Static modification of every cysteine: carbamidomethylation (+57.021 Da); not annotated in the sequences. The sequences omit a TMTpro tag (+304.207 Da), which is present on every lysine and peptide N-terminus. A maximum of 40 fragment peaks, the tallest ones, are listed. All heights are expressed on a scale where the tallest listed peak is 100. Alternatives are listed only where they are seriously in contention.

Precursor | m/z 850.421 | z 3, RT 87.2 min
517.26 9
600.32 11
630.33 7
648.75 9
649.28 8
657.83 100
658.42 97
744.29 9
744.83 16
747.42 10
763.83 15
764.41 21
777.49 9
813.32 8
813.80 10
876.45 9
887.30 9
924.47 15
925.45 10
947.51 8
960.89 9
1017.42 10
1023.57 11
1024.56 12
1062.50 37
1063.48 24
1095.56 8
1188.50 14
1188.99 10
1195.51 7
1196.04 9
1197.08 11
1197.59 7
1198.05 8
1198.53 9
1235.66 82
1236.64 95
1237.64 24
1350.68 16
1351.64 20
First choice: ELAEEADHDPDVFFLGVADR
How sure: 0.99
Other possibilities: n/a
PTMs: only the fixed ones
Chemical formula: C107[13C]7H170N26[15N]2O38
Calculated mass: 2548.2406 Da
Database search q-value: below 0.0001
From protein: Isopenicillin N-epimerase (KY5_0714, A0A291Q2A3)
Organism: Streptomyces formicae
Precursor neutral mass: 2548.241 Da
Stretches of unproven order: E1-E4, P10-D11, G16-D19
Peak identities:
517.26 9 y(5)
600.32 11 b(3)-H2O or b(8)(2+)
630.33 7 y(6)
648.75 9 n/a
649.28 8 n/a
657.83 100 b(9)(2+)
658.42 97 n/a
744.29 9 n/a
744.83 16 y(13)(2+)
747.42 10 b(4)
763.83 15 b(11)(2+)
764.41 21 n/a
777.49 9 y(7)
813.32 8 n/a
813.80 10 b(12)(2+)
876.45 9 b(5)
887.30 9 b(13)(2+)
924.47 15 y(8)
925.45 10 y(8) iso1
947.51 8 b(6)
960.89 9 b(14)(2+)
1017.42 10 b(15)(2+)
1023.57 11 y(9)
1024.56 12 n/a
1062.50 37 b(7)
1063.48 24 b(7) iso1
1095.56 8 n/a
1188.50 14 b(19)(2+)
1188.99 10 n/a
1195.51 7 n/a
1196.04 9 n/a
1197.08 11 n/a
1197.59 7 n/a
1198.05 8 n/a
1198.53 9 n/a
1235.66 82 y(11)
1236.64 95 n/a
1237.64 24 n/a
1350.68 16 y(12)
1351.64 20 n/a

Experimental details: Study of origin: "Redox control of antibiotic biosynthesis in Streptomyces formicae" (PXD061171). The sample material stems from Streptomyces formicae. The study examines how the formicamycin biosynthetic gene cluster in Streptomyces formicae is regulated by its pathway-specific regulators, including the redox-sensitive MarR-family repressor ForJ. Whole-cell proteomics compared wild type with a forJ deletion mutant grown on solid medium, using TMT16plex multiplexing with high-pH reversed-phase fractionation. Conditions of this sample: material: whole-cell biomass; medium: SFM agar; time: 5 days growth. Digest: trypsin. How were the spectra acquired? On Orbitrap Eclipse, using CID. Fragment m/z values are accurate only to about 0.5.